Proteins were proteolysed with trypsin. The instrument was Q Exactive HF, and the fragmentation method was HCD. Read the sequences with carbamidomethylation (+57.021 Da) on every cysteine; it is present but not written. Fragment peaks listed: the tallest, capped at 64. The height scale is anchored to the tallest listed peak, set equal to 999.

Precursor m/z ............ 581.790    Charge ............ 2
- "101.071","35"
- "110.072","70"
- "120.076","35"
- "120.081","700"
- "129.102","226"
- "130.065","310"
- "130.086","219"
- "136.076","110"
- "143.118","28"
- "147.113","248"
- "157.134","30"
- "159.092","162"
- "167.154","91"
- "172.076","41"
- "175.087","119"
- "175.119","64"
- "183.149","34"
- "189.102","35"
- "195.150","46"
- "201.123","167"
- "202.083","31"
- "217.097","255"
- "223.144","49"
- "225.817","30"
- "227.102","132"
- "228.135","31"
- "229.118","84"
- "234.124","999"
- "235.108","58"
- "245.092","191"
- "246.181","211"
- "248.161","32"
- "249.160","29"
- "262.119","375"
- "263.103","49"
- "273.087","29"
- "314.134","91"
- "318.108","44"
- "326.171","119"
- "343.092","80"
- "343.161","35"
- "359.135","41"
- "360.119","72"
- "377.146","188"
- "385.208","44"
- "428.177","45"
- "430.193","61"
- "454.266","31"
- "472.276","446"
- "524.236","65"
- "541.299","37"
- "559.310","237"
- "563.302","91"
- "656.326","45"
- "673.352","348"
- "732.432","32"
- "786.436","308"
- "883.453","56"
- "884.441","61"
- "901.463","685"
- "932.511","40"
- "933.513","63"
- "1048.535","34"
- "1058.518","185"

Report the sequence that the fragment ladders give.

With m/z 581.790 and charge 2+, the precursor has a neutral mass of 1161.565 Da.

Starting from water plus a proton (19.018), the y series reads from the C-terminus:
y1 147.113: +128.095 = K
y2 246.181: +99.068 = V
y4 472.276: +226.095 = tentatively E + P, order unknown
y5 559.310: +87.034 = S
y6 673.352: +114.042 = N
y7 786.436: +113.084 = L/I
y8 901.463: +115.027 = D
y9 1048.535: +147.072 = F
From the final y ion to the full peptide (MH+): 114.04 = N

b series from the N-terminal end, starting value H+ (1.007):
b2 262.119: +261.112 = tentatively F + N, order unknown
b3 377.146: +115.027 = D

Result: NFDLNS[226.095 Da]VK, incomplete where a mass is shown. L = Leu or Ile.

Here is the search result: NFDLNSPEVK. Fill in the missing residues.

PE accounts for the 226.095 gap (calc. 226.095).
The peptide's calculated mass is 1161.567 Da.

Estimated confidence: confident, 99%
Peaks accounted for: imm. F 120.081, y1-18 129.102, y1-17 130.086, y1 147.113, int DL-28 201.123, int NS 202.083, int PE 227.102, int LN 228.135, int DL 229.118, a2 234.124, int FD-28 235.108, b2-17 245.092, y2 246.181, b2 262.119, int FD 263.103, int SPE 314.134, int PEV 326.171, int DLN 343.161, b3-18 359.135, b3-17 360.119, b3 377.146, y7-17^2 385.208, int NSPE 428.177, int DLNS 430.193, y4-18 454.266, y4 472.276, y5-18 541.299, y5 559.310, y6-17 656.326, y6 673.352, y7 786.436, y8-18 883.453, y8-17 884.441, y8 901.463, y9 1048.535